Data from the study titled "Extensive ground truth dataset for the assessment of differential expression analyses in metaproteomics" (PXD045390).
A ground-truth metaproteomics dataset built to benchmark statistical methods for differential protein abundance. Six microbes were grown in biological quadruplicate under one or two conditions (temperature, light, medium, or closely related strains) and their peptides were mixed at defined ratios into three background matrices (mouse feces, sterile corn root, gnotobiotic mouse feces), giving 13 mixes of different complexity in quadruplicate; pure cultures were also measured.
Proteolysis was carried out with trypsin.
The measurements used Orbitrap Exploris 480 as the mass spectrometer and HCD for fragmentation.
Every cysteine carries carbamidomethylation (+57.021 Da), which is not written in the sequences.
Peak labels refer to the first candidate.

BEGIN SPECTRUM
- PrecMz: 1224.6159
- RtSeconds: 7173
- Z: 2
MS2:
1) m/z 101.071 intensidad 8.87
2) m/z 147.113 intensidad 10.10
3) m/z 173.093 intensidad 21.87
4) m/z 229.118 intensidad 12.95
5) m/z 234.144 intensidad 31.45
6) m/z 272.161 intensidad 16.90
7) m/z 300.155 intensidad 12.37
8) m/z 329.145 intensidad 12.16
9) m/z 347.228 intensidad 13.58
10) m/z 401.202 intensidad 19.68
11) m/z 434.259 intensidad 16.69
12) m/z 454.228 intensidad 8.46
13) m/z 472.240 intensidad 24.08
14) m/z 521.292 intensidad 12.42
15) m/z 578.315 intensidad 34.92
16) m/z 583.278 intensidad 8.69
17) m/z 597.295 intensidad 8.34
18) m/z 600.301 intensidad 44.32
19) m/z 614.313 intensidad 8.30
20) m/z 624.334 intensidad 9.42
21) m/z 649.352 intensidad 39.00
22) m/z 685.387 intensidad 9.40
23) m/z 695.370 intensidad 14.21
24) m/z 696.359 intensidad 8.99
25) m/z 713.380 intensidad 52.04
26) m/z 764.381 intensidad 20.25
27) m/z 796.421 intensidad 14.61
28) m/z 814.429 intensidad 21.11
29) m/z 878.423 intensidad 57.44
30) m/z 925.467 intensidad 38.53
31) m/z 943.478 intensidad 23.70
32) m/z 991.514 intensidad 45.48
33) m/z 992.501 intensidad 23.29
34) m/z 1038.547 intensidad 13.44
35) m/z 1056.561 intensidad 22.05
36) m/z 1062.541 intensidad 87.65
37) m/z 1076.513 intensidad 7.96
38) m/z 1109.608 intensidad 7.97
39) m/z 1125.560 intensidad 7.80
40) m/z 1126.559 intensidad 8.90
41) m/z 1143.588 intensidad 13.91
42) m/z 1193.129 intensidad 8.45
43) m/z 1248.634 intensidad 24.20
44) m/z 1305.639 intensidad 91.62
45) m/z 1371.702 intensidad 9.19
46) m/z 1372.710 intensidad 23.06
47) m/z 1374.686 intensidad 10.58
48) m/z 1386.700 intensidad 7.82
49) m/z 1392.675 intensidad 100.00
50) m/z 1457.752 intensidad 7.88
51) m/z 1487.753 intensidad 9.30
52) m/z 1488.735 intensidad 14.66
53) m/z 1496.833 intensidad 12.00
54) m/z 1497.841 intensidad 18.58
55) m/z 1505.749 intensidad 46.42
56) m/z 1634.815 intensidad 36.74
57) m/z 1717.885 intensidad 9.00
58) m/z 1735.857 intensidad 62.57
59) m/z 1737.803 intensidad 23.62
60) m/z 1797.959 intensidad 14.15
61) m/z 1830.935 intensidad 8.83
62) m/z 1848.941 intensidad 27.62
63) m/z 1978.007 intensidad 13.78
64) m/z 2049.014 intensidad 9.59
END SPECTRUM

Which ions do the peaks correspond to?
1392.675 [y14+], 1305.639 [y13+], 1062.541 [y11+], 1735.857 [y17+], 878.423 [y9+], 713.380 [b7+], 1505.749 [y15+], 991.514 [y10+], 600.301 [b6+], 649.352 [y7+], 925.467 [b9-H2O+], 1634.815 [y16+], 578.315 [y6+], 234.144 [y2+], 1848.941 [y18+], 1248.634 [y12+], 472.240 [b5+], 943.478 [b9+], 1056.561 [b10+], 173.093 [b2+], 814.429 [b8+], 764.381 [y8+], 401.202 [b4+], 272.161 [b3+], 434.259 [y4+], 1488.735 [y15-NH3+], 796.421 [b8-H2O+], 695.370 [b7-H2O+], 1143.588 [b11+], 347.228 [y3+], 1038.547 [b10-H2O+], 229.118 [int VE], 521.292 [y5+], 300.155 [int AVE], 329.145 [int EAQ], 1374.686 [y14-H2O+], 147.113 [y1+], 685.387 [a7+], 1487.753 [y15-H2O+], 696.359 [b7-NH3+], 1126.559 [b11-NH3+], 101.071 [imm(Q)], 1830.935 [y18-H2O+], 583.278 [b6-NH3+], 454.228 [b5-H2O+], 1457.752 [b14+], 1386.700 [b13+], 1125.560 [b11-H2O+]

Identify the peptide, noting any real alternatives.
{"TAVEAQLTELSGWALNDAGSSISK": "confident"}